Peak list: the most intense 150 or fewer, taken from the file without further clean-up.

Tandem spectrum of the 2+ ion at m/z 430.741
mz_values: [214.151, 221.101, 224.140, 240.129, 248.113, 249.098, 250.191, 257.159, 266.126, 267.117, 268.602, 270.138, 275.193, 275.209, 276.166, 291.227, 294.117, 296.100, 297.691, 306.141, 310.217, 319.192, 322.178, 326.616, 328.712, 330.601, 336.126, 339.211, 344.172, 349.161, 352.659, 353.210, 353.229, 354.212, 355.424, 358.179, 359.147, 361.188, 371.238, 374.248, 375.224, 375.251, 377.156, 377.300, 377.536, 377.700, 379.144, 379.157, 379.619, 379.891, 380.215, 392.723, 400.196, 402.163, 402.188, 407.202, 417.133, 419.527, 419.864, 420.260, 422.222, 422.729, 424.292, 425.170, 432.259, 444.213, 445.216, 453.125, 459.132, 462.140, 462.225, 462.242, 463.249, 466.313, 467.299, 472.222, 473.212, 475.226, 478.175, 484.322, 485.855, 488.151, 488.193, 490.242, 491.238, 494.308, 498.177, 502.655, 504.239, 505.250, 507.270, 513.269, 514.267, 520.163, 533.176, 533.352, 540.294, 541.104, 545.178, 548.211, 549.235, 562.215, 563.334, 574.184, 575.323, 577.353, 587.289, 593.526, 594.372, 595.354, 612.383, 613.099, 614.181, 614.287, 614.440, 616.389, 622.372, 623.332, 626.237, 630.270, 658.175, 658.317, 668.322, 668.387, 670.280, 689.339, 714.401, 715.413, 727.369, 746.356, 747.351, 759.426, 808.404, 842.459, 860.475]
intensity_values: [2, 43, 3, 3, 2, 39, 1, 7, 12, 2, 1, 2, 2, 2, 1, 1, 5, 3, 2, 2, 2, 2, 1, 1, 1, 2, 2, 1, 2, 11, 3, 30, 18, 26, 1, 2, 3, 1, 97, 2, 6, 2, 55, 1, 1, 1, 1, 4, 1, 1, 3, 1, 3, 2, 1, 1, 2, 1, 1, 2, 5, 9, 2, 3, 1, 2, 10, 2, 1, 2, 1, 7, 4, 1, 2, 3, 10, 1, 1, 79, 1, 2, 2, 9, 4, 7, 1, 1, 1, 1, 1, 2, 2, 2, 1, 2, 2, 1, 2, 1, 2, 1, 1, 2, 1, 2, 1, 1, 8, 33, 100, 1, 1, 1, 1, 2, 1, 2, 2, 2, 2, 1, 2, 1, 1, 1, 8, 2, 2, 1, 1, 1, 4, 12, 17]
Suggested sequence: (pyro)-EHQLPVR
Assignment confidence: 65%
Precursor neutral mass: 859.467 Da
Annotated peaks:
612.38  y(5)
371.24  y(3)
484.32  y(4)
377.16  b(3)
221.10  a(2)
249.10  b(2)
595.35  y(5)-17
353.23  y(3)-18
860.48  parent
266.13  int. HQ
349.16  a(3)
473.21  b(4)-17
490.24  b(4)
257.16  y(2)-17
462.24  a(4)
375.22  y(6)^2
422.22  parent-17^2
463.25  a(4) iso1
359.15  b(3)-18
467.30  y(4)-17
587.29  b(5)
466.31  y(4)-18

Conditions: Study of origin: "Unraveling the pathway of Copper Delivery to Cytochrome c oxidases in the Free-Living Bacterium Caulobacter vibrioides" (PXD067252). Taxonomy: Caulobacter vibrioides NA1000. Sample details: strain: NA1000; material: whole cells. Enzyme used for proteolysis: trypsin. What were the spectra measured on? timsTOF Pro.